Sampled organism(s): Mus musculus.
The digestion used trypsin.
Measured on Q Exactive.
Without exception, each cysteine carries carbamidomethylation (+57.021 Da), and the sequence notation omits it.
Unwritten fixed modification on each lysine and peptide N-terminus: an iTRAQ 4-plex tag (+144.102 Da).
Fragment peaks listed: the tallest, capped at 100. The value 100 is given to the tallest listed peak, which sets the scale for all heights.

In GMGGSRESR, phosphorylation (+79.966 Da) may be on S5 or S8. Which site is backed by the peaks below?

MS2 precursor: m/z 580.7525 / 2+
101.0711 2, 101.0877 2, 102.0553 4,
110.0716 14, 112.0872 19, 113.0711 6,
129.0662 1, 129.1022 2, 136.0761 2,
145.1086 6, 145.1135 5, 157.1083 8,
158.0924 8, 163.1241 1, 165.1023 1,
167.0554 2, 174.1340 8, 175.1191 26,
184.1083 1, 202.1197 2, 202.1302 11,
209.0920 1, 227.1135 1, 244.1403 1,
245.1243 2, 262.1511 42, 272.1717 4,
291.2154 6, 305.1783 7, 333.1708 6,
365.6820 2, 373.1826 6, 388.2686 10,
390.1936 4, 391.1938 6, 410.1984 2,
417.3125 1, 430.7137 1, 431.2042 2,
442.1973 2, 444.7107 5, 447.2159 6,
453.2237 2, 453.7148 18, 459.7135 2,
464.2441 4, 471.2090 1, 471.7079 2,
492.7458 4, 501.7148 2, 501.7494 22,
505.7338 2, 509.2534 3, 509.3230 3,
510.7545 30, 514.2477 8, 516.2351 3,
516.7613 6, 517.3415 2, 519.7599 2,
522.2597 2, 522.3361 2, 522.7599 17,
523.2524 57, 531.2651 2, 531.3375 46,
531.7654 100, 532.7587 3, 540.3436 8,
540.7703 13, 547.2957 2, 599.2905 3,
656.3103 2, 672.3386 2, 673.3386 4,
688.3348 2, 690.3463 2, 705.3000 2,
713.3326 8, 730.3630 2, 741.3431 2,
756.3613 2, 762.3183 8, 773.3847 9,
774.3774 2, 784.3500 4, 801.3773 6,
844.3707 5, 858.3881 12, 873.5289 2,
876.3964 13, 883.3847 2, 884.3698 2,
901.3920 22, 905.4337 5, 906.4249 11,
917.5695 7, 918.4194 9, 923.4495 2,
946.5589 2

The peptide is GMGGS(ph)RESR, with the modification on S5. Compatible with y2+ at 262.1511, y3+ at 391.1938 and y4+ at 547.2957: S5. Not compatible: S8.

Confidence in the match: 0.98
Fragment annotation:
y1+: 175.12
y2+: 262.15
y3+: 391.19
y4+: 547.30
b1+: 202.13
b2+: 333.17
b3+: 390.19
b4+: 447.22
y1-H2O+: 157.11
y1-NH3+: 158.09
y2-H2O+: 244.14
y2-NH3+: 245.12
y3-H2O+: 373.18
y6-H3PO4+: 673.34
y7-H3PO4+: 730.36
y7-H3PO4++: 365.68
y8-H3PO4++: 431.20
b5-H3PO4+: 516.24
b6-H3PO4+: 672.34
b7-H3PO4+: 801.38
b8-H3PO4++: 444.71
a1+: 174.13
a2+: 305.18
precursor-H3PO4++: 531.77
imm(E): 102.06
imm(R-NH3): 112.09
intact tag: 145.11